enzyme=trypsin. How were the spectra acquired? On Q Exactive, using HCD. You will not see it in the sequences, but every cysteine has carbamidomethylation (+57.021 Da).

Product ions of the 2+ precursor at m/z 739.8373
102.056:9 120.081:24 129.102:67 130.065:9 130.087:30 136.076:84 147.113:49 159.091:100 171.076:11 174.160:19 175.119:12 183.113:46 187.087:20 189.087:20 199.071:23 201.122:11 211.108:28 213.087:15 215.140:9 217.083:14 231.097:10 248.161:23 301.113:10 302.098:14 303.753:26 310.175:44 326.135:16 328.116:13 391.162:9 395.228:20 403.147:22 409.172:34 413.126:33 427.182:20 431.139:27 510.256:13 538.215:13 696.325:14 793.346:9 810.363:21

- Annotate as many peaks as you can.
  102.056: Imm-E
120.081: Imm-F
129.102: y1-H2O
130.087: y1-NH3
147.113: y1
183.113: a2
211.108: b2
248.161: y2
301.113: int(NGE)
302.098: int(GED)
326.135: b3
395.228: y3
409.172: b4-H2O
427.182: b4
510.256: y4
538.215: b5-H2O
696.325: y6
810.363: y7

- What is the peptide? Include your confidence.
  1. (-17.03)-QVDTEINGEDFTK [99%]

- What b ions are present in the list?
  b2, b3 and b4.

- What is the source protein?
  RNA-binding protein squid (sqd, Q08473), residues 6 to 18.

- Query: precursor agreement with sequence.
  Taking 739.8359 as the calculated m/z, the error equals +1.9 ppm.

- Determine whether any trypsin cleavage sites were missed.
  Zero.